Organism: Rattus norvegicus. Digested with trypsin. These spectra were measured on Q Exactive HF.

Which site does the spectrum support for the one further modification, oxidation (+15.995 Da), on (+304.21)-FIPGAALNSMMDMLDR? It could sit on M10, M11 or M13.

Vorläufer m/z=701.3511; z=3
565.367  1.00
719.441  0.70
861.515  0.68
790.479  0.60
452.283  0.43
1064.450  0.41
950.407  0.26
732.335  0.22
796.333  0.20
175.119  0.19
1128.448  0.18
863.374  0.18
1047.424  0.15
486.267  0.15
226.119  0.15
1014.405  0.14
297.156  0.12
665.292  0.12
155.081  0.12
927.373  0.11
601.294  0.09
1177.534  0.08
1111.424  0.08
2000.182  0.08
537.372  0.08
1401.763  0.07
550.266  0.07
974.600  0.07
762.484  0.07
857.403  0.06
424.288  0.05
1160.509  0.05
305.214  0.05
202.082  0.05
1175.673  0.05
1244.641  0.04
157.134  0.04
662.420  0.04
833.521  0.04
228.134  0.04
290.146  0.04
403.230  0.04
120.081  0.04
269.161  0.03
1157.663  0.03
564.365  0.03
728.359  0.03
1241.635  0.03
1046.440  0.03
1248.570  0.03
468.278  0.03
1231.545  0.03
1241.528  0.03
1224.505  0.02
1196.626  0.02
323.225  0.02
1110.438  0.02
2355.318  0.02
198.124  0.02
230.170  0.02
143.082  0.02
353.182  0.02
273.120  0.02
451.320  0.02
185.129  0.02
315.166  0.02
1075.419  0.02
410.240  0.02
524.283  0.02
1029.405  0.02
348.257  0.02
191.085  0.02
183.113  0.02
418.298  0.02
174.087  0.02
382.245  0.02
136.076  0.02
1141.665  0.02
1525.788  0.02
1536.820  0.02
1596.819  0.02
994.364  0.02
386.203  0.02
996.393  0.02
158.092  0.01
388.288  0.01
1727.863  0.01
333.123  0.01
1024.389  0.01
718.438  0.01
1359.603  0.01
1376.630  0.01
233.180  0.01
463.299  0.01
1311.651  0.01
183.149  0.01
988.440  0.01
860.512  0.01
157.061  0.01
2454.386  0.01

Placement on M13 fits y4 at 550.266 and y5 at 665.292; placement on M11 does not. Evidence: y4 at 550.266, y5 at 665.292 and y6 at 796.333. Fits M13. Does not fit M10. (+304.21)-FIPGAALNSMMDM(+15.99)LDR, with M13 as the site.

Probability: 99%
Peak annotations: 175.119 (y1); 290.146 (y2); 403.230 (y3); 550.266 (y4); 665.292 (y5); 796.333 (y6); 927.373 (y7); 1014.405 (y8); 1128.448 (y9); 1241.528 (y10); 452.283 (b1); 565.367 (b2); 662.420 (b3); 719.441 (b4); 790.479 (b5); 861.515 (b6); 974.600 (b7); 1175.673 (b9); 158.092 (y1-NH3); 273.120 (y2-NH3); 386.203 (y3-NH3); 486.267 (y4-CH4SO); 601.294 (y5-CH4SO); 732.335 (y6-CH4SO); 863.374 (y7-CH4SO); 950.407 (y8-CH4SO); 996.393 (y8-H2O); 1064.450 (y9-CH4SO); 1110.438 (y9-H2O); 1111.424 (y9-NH3); 1177.534 (y10-CH4SO); 1224.505 (y10-NH3); 1248.570 (y11-CH4SO); 1376.630 (y13-CH4SO); 1157.663 (b9-H2O); 424.288 (a1); 537.372 (a2); 762.484 (a5); 833.521 (a6); 143.082 (internal AA); 155.081 (internal PG); 157.134 (internal AL-CO); 174.087 (internal NS-CO); 185.129 (internal AL); 202.082 (internal NS); 226.119 (internal PGA); 228.134 (internal LN); 297.156 (internal PGAA); 315.166 (internal LNS); 333.123 (internal NSM); 410.240 (internal PGAAL); 524.283 (internal PGAALN); 120.081 (immonium F); 305.214 (intact tag)